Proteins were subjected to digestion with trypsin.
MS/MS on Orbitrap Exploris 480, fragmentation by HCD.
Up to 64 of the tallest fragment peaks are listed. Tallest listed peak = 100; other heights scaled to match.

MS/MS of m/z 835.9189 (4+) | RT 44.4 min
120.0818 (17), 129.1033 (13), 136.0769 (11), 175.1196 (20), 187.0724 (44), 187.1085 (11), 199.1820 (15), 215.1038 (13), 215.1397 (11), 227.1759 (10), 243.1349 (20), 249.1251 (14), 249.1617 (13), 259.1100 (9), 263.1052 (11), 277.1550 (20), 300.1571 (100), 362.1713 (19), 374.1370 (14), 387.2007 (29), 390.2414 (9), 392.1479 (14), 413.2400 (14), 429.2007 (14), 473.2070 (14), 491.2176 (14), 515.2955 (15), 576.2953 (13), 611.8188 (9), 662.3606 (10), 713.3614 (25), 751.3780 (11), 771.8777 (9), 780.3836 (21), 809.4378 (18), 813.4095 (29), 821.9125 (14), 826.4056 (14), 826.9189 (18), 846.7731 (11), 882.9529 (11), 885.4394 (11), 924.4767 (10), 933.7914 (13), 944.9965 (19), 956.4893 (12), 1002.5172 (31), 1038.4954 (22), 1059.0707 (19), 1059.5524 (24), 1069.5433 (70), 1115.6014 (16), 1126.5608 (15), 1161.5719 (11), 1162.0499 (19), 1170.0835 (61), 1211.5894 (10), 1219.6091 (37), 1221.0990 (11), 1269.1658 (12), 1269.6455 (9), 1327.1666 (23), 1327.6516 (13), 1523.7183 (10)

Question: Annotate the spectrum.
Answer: 300.1571 is b3 | 1069.5433 is y18^2 | 1170.0835 is y20^2 | 187.0724 is b2 | 1219.6091 is y21^2 | 1002.5172 is b9 | 387.2007 is y3 | 813.4095 is y21^3 | 713.3614 is y18^3 | 1038.4954 is y8 | 780.3836 is y20^3 | 243.1349 is int EL | 175.1196 is y1 | 362.1713 is int FDV | 809.4378 is y6 | 120.0818 is Imm-F | 1126.5608 is y19^2 | 515.2955 is y4 | 199.1820 is int LI-CO | 826.4056 is y14^2 | 491.2176 is int EFDV | 413.2400 is b4 | 392.1479 is int EFD | 374.1370 is int EFD-H2O | 215.1038 is int DV | 933.7914 is y24^3 | 576.2953 is y9^2 | 956.4893 is y16^2 | 885.4394 is b8-H2O | 882.9529 is y15^2 | 263.1052 is int FD | 751.3780 is y19^3 | 187.1085 is int VS | 1161.5719 is y20-NH3^2 | 215.1397 is int EL-CO | 227.1759 is int LI | 662.3606 is y5 | 1523.7183 is y13 | 611.8188 is y10^2

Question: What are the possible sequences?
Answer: GELIEFDVVSNPEFLKEGDAINDFFKPDR, 99%

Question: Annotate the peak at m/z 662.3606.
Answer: m/z 662.3606 is identified as y5, representing the last 5 residues (FKPDR), charge 1+.

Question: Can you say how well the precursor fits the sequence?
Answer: The error is +5.0 ppm relative to the theoretical m/z of 835.9148.

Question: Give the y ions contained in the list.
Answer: y1, y3, y4, y5, y6, y8, y9, y10, y13, y14, y15, y16, y18, y19, y20, y21 and y24.